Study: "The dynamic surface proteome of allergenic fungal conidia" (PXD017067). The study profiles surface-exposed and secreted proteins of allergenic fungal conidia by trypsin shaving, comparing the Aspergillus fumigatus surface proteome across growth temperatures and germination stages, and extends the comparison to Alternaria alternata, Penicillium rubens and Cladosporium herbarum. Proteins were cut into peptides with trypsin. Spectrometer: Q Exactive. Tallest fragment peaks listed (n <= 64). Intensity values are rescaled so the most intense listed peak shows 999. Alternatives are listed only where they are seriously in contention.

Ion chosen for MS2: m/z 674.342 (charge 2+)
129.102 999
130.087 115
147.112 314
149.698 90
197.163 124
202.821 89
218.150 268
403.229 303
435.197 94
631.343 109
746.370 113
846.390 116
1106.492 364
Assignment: KLDSSADEVNAAK - 0.99
Theoretical neutral mass: 1346.6678 Da
Explained intensity: 87%
Cleavages seen: 7 of 12
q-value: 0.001
Measured neutral mass: 1346.669 Da
Order not fixed by the main ion series: K1-L2, D3-A6, N10-A11
Peak identities: 129.102: y1-H2O; 130.087: y1-NH3; 147.112: y1; 218.150: y2; 403.229: y4; 631.343: y6; 746.370: y7; 846.390: b8; 1106.492: y11